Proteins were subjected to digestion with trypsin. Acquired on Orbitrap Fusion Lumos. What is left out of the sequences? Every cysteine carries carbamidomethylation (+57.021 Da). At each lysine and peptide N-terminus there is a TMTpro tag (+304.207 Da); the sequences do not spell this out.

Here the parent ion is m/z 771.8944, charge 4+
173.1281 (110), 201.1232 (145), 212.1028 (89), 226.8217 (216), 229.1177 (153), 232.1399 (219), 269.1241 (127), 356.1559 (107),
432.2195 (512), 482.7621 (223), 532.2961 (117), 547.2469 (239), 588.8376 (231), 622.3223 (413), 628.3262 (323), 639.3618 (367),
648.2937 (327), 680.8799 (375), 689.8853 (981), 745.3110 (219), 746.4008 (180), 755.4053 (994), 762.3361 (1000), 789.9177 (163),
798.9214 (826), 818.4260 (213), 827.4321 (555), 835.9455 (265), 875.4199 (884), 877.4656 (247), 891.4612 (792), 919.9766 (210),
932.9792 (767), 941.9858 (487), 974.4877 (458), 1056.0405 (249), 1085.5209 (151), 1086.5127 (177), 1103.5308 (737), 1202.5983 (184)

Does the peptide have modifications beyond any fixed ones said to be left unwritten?
None to report.

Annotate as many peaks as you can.
232.14 y2 +GR
432.22 y4 +AE
547.25 y5 +D
648.29 y6 +T
762.34 y7 +N
875.42 y8 +L
974.49 y9 +V
1103.53 y10 +E
1202.60 y11 +V
482.76 b6 2+
532.30 b7 2+ +V
588.84 b8 2+ +L
639.36 b9 2+ +T
689.89 b10 2+ +T
755.41 b11 2+ +M
798.92 b12 2+ +S
827.43 b13 2+ +G
891.46 b14 2+ +Q
941.99 b15 2+ +T
1056.04 b17 2+ +VE
745.31 y7-NH3
1085.52 y10-H2O
1086.51 y10-NH3
680.88 b10-H2O 2+
746.40 b11-H2O 2+
789.92 b12-H2O 2+
818.43 b13-H2O 2+
932.98 b15-H2O 2+
173.13 internal-TV-CO
201.12 internal-TV
229.12 internal-VE

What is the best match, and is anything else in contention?
* AYRPGDVLTTMSGQTVEVLNTDAEGR [0.99]

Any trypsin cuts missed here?
There are none.

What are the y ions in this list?
y2, y4, y5, y6, y7, y8, y9, y10 and y11.